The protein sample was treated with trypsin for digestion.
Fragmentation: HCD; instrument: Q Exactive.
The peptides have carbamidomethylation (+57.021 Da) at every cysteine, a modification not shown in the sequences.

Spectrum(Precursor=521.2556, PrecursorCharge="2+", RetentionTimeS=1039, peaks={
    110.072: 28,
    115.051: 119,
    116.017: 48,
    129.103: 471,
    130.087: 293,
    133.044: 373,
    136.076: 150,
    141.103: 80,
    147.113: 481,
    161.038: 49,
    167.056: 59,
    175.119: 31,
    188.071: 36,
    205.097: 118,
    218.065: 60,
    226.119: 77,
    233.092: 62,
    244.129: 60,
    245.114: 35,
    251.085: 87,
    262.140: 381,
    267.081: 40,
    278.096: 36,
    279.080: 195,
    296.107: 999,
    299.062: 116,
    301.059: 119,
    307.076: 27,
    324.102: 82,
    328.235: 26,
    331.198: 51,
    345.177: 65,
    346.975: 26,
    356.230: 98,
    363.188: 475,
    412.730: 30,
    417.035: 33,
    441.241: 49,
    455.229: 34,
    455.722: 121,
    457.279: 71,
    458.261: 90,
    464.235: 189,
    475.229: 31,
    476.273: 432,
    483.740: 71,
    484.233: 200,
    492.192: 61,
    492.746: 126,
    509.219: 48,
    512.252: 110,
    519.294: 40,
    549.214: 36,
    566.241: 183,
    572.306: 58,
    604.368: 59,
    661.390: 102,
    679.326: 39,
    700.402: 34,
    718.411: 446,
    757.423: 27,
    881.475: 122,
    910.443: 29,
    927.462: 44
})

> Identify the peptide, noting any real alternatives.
{"CYK[GG]LTDK": "99%"}

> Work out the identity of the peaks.
y1 +K 147.11, y2 +D 262.14, y3 +T 363.19, y4 +L 476.27, y5 +K[GG] 718.41, y6 +Y 881.48, y6^2 441.24, b2 +CY 324.10, b3 +K[GG] 566.24, b4 +L 679.33, y1-H2O 129.10, y1-NH3 130.09, y2-H2O 244.13, y2-NH3 245.11, y3-H2O 345.18, y4-H2O 458.26, y5-H2O 700.40, b3-NH3 549.21, a1 133.04, a2 296.11, p-H2O^2 512.25, internal K[GG]L-CO 328.24, internal K[GG]L 356.23, internal K[GG]LT 457.28, internal YK[GG]L 519.29, internal K[GG]LTD 572.31, Y immonium 136.08

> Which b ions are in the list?
b2, b3 and b4.

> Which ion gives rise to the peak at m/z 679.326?
Ion b4 is the peak at m/z 679.326: the first 4 residues (CYKL), charge 1+.

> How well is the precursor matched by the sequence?
The calculated value is m/z 521.2553, and the resulting error is +0.5 ppm.

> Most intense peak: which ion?
Peak m/z 296.107 -> a2: the first 2 residues (CY), charge 1+, minus CO.